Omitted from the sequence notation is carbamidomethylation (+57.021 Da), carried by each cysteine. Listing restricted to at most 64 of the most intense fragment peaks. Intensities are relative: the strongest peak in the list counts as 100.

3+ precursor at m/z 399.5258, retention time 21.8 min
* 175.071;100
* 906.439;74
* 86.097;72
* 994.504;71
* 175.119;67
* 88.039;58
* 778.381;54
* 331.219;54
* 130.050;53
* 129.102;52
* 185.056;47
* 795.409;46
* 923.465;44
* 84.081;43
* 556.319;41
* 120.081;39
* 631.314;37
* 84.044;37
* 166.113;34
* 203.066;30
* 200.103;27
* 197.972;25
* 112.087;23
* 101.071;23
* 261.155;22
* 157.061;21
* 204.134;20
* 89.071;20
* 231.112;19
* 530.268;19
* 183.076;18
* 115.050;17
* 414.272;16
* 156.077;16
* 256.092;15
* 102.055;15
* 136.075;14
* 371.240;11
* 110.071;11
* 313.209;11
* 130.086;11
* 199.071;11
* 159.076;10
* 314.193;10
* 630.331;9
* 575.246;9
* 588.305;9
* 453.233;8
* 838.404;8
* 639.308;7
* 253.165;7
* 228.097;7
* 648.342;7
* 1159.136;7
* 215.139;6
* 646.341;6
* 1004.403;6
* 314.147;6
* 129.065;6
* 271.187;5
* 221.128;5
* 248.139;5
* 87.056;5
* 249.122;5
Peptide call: DSAQFTTDRR - high, 99%
Monoisotopic mass: 1195.5582 Da; Error: -2.2 ppm; Explained intensity: 62%; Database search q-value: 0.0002; Species: Schistosoma mansoni
Explained peaks: 175.119 y1, 331.219 y2, 166.113 y2++, 648.342 y5, 795.409 y6, 923.465 y7, 994.504 y8, 203.066 b2, 313.209 y2-H2O, 314.193 y2-NH3, 530.268 y4-NH3, 630.331 y5-H2O, 631.314 y5-NH3, 778.381 y6-NH3, 906.439 y7-NH3, 453.233 y7-H2O++, 185.056 b2-H2O, 256.092 b3-H2O, 88.039 a1, 175.071 a2, 159.076 internal SA, 200.103 internal AQ, 221.128 internal FT-CO, 231.112 internal FT-H2O, 249.122 internal FT, 84.044 Imm-Q-NH3, 101.071 Imm-Q, 112.087 Imm-R-NH3, 120.081 Imm-F

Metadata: The sample was obtained from Schistosoma mansoni. Sample conditions: material: esophageal fragment of adult worm; time: adult, 45 days after mouse infection. enzyme=trypsin. What were the spectra measured on? Q Exactive HF.